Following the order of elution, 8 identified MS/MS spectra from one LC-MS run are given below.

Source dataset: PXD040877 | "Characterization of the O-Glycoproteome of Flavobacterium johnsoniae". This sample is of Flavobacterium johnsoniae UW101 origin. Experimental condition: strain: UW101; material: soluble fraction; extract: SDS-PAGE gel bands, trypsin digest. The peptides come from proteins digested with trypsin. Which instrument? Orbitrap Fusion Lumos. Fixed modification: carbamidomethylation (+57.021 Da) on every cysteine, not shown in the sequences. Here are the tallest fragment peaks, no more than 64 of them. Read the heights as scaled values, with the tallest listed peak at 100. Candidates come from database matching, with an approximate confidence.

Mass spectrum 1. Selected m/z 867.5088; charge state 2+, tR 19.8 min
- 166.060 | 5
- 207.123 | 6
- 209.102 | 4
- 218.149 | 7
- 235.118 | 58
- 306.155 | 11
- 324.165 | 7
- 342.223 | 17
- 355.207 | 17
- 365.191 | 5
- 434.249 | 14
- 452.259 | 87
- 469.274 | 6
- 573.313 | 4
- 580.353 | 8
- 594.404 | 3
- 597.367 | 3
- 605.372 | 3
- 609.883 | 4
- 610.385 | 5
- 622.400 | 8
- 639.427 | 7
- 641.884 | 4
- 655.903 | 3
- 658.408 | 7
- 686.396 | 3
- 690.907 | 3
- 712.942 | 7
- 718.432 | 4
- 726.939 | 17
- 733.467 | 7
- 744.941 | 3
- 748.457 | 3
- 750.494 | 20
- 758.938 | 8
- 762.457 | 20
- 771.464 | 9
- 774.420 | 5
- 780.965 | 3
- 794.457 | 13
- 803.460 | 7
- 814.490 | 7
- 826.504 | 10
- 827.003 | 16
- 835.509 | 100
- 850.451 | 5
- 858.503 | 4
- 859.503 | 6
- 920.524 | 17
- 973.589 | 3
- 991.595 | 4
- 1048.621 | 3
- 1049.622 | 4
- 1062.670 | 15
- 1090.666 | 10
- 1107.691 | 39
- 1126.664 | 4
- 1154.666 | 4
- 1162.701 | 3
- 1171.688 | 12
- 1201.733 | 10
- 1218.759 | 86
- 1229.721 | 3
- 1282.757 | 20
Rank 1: RGM[Oxidation]VIIKPGSVKPHAK - 99%
Modifications: oxidation on M3
Residues whose order the peaks leave open: R1-I5, P8-V11
Assigned peaks:
y2 218.149
y3 355.207
y4 452.259
y5 580.353
y9 920.524
y10 1048.621
b5 573.313
b6 686.396
b7 814.490
b11 1154.666
b12 1282.757
b12++ 641.884
b14++ 758.938
b15++ 794.457
y4-H2O 434.249
b6-CH4SO 622.400
b7-CH4SO 750.494
b10-CH4SO 991.595
b11-CH4SO 1090.666
b12-CH4SO 1218.759
a6 658.408
a11 1126.664
parent-CH4SO++ 835.509
parent-H2O++ 858.503
PHA internal 306.155
PGSVK internal 469.274
y10 isotope 1049.622

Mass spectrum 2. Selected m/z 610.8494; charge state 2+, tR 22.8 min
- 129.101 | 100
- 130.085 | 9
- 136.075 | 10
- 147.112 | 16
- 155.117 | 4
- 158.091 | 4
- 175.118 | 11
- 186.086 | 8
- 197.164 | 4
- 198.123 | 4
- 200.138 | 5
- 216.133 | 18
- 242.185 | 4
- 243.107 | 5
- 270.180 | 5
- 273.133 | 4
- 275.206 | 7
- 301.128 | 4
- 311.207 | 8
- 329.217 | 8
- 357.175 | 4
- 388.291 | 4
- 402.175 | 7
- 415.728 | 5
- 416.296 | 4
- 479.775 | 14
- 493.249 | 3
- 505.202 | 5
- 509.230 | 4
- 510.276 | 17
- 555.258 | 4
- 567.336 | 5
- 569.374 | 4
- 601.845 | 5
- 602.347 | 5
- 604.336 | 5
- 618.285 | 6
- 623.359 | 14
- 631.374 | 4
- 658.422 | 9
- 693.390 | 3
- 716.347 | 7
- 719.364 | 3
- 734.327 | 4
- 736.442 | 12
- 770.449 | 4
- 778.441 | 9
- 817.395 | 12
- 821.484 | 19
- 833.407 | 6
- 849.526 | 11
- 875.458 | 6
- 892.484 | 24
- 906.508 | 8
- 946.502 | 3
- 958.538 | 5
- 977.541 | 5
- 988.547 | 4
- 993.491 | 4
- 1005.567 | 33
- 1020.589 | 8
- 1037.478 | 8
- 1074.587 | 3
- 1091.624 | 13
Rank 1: SKLNFNELKK - 99%
Modifications: none
Residues whose order the peaks leave open: N6-E7
Assigned peaks:
y1 147.112
y2 275.206
y3 388.291
y5 631.374
y6 778.441
y7 892.484
y8 1005.567
y9++ 567.336
b2 216.133
b3 329.217
b7 833.407
b8 946.502
b9 1074.587
y1-H2O 129.101
y1-NH3 130.085
y7-NH3 875.458
y8-NH3 988.547
b2-H2O 198.123
b3-H2O 311.207
parent-H2O++ 601.845
NEL internal 357.175
NFNE internal 505.202
parent-H2O++ isotope 602.347
Probable co-eluting peptide: NAGYTSVMSHR (2+, m/z 611.78): y1 175.118, b2 186.086, b3 243.107, y6 716.347, y7 817.395, y9 1037.478

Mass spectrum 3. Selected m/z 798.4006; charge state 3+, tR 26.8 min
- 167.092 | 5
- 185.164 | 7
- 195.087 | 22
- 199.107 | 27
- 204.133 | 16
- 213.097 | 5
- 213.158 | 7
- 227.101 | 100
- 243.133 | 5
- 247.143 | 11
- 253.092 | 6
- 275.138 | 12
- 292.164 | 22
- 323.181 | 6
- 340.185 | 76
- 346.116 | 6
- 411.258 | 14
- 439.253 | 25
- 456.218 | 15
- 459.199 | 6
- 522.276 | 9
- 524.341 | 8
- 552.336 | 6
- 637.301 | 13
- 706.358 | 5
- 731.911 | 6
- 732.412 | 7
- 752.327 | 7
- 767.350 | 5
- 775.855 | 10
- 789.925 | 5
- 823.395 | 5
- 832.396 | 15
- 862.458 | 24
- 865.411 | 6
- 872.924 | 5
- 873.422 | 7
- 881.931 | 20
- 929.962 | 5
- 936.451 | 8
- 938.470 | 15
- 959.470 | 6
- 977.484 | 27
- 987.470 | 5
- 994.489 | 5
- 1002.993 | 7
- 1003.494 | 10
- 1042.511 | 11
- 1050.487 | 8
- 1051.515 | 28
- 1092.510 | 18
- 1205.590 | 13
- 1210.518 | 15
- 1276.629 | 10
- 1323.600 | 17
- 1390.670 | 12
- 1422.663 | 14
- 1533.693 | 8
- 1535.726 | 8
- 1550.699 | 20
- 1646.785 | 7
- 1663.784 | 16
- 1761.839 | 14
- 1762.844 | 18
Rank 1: YKPEIVLCNAIDDRHIDHGK - 99%
Modifications: only the fixed ones
Residues whose order the peaks leave open: Y1-K2, H15-I16, D17-H18, G19-K20
Assigned peaks:
y2 204.133
y4 456.218
y6 706.358
y7 862.458
y8 977.484
y9 1092.510
y10 1205.590
y11 1276.629
y12 1390.670
y13 1550.699
y13++ 775.855
y14 1663.784
y14++ 832.396
y15 1762.844
y15++ 881.931
y16++ 938.470
y17++ 1002.993
y18++ 1051.515
b2 292.164
y3-H2O 323.181
y8-H2O 959.470
y14-H2O++ 823.395
y15-H2O++ 872.924
y15-NH3++ 873.422
y16-NH3++ 929.962
y18-H2O++ 1042.511
b2-NH3 275.138
HG-CO internal 167.092
IV-CO internal 185.164
HG internal 195.087
PE-CO internal 199.107
IV internal 213.158
PE internal 227.101
EI internal 243.133
DH internal 253.092
PEI internal 340.185
CNA internal 346.116
PEIV internal 439.253
LCNA internal 459.199
DRHI internal 522.276
PEIVL internal 552.336
y17++ isotope 1003.494

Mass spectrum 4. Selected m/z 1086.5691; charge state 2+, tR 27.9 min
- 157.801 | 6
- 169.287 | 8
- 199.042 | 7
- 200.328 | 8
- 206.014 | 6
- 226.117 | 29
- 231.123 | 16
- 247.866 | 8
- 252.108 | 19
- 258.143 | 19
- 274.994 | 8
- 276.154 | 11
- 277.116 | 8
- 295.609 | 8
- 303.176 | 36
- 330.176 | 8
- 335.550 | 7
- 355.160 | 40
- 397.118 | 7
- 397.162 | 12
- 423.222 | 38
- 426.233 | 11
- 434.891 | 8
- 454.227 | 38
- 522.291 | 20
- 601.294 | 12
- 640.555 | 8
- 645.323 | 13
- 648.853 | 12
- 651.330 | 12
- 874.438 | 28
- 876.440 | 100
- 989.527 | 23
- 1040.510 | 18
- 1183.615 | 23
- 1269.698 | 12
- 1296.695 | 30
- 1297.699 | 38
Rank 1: KKHNYSAGPSILPQEVFEK - 90%
Modifications: none
Residues whose order the peaks leave open: K1-I11, P13-Q14, E18-K19
Assigned peaks:
y2 276.154
y3 423.222
y4 522.291
y5 651.330
y7 876.440
y8 989.527
b11 1183.615
b12 1296.695
b12++ 648.853
y2-H2O 258.143
PQ internal 226.117
HN internal 252.108
FE internal 277.116
PQE internal 355.160
PQEV internal 454.227
PQEVF internal 601.294
b12 isotope 1297.699

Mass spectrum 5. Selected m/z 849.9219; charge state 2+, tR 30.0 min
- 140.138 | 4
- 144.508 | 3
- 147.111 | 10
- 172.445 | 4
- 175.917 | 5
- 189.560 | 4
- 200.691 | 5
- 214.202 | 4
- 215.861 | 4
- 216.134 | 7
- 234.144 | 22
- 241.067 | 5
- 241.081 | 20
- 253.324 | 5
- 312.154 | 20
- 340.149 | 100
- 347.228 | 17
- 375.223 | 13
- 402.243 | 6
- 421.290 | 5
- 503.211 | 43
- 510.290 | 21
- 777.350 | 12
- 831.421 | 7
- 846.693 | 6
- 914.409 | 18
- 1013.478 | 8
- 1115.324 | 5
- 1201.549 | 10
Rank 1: ISPSLSTVHMEDINR - 90%
Modifications: none
Residues whose order the peaks leave open: I1-L5, S6-T7, M10-D12, I13-R15
Assigned peaks:
y3 402.243
y6 777.350
y7 914.409
y8 1013.478
y10 1201.549

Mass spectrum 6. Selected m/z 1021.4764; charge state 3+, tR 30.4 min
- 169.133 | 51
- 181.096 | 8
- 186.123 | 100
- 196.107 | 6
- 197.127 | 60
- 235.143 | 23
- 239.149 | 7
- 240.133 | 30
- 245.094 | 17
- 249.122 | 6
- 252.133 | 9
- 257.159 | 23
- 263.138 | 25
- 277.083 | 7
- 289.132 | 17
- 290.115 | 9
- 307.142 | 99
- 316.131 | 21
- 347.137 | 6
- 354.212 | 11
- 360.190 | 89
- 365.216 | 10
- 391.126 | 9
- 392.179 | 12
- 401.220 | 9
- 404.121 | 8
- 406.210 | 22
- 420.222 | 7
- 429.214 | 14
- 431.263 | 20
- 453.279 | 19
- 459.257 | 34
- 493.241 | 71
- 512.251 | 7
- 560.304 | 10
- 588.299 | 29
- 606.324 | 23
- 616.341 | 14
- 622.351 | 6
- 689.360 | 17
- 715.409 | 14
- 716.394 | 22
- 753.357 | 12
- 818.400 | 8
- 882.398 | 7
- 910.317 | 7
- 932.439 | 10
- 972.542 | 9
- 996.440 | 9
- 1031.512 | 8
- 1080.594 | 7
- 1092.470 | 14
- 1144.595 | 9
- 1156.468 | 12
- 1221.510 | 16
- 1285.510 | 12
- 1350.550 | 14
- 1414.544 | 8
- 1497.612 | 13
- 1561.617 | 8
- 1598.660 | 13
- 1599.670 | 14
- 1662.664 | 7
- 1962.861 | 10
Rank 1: AGKPVYVEKPM[Oxidation]ALTFEECNEM[Oxidation]ISVCK - 99%
Modifications: oxidation on M11 and oxidation on M21
Residues whose order the peaks leave open: A1-K3, E8-K9, P10-L13, C25-K26
Assigned peaks:
y2 307.142
y3 406.210
y4 493.241
y5 606.324
y6 753.357
y7 882.398
y8 996.440
y9 1156.468
y10 1285.510
y11 1414.544
y12 1561.617
y13 1662.664
b3 257.159
b4 354.212
b5 453.279
b6 616.341
b7 715.409
b9 972.542
y2-H2O 289.132
y2-NH3 290.115
y6-CH4SO 689.360
y7-CH4SO 818.400
y8-CH4SO 932.439
y9-CH4SO 1092.470
y10-CH4SO 1221.510
y11-CH4SO 1350.550
y13-CH4SO 1598.660
b3-H2O 239.149
b3-NH3 240.133
PM[Oxidation]A internal 316.131
SVC internal 347.137
PVY internal 360.190
NEM[Oxidation] internal 391.126
YVE internal 392.179
ECN internal 404.121
PM[Oxidation]AL internal 429.214
PVYV internal 459.257
PVYVE internal 588.299
PVYVEK internal 716.394
y13-CH4SO isotope 1599.670

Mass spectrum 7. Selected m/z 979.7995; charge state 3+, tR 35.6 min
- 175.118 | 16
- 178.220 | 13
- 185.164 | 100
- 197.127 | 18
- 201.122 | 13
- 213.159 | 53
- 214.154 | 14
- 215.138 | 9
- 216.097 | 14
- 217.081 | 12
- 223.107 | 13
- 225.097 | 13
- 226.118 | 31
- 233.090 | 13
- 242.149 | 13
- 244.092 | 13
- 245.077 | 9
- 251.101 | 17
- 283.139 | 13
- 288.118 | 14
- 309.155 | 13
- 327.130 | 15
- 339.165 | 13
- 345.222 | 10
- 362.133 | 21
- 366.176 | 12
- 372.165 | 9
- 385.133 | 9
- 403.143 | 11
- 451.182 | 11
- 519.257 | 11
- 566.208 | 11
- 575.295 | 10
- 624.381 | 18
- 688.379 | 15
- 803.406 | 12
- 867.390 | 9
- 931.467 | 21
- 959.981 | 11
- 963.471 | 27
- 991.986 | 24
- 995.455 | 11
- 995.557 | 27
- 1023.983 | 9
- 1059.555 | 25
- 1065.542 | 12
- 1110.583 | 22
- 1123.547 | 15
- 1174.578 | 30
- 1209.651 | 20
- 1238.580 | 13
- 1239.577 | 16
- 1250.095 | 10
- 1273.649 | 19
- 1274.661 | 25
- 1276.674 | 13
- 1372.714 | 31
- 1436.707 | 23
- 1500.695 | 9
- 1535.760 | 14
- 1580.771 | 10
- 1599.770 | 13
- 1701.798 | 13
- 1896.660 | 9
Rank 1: VIYSEADLGPQTYYVDKQDIM[Oxidation]M[Oxidation]GLR - 90%
Modifications: oxidation on M21 and oxidation on M22
Residues whose order the peaks leave open: V1-I2, Y3-L8, G9-Y13, Y14-V15, D19-M22, G23-L24
Assigned peaks:
y1 175.118
y3 345.222
y7 867.390
y8 995.455
y9 1123.547
y10 1238.580
y12 1500.695
y17++ 1023.983
b2 213.159
y5-CH4SO 575.295
y6-CH4SO 688.379
y7-CH4SO 803.406
y8-CH4SO 931.467
y9-CH4SO 1059.555
y10-CH4SO 1174.578
y11-CH4SO 1273.649
y12-CH4SO 1436.707
y13-CH4SO 1599.770
y17-CH4SO++ 991.986
b17-NH3++ 963.471
a2 185.164
GPQ internal 283.139
SEA internal 288.118
SEAD internal 403.143
YSEA internal 451.182
y10 isotope 1239.577
y11-CH4SO isotope 1274.661

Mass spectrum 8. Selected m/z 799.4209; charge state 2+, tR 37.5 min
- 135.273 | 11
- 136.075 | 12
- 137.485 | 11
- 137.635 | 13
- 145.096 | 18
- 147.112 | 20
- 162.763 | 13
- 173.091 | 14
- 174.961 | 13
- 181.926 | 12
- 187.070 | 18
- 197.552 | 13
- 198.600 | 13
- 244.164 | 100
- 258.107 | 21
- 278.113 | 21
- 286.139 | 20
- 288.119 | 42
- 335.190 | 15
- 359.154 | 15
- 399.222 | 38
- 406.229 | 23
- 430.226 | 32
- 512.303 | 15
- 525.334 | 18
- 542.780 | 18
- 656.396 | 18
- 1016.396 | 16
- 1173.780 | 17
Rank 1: TADAANLDAVLIADPK - 90%
Modifications: none
Residues whose order the peaks leave open: T1-A2, A5-V10, A13-D14
Assigned peaks:
y1 147.112
y2 244.164
y4 430.226
y6 656.396
b2 173.091
b3 288.119
b4 359.154
a2 145.096
AD internal 187.070
ADA internal 258.107
DAV internal 286.139
LDAV internal 399.222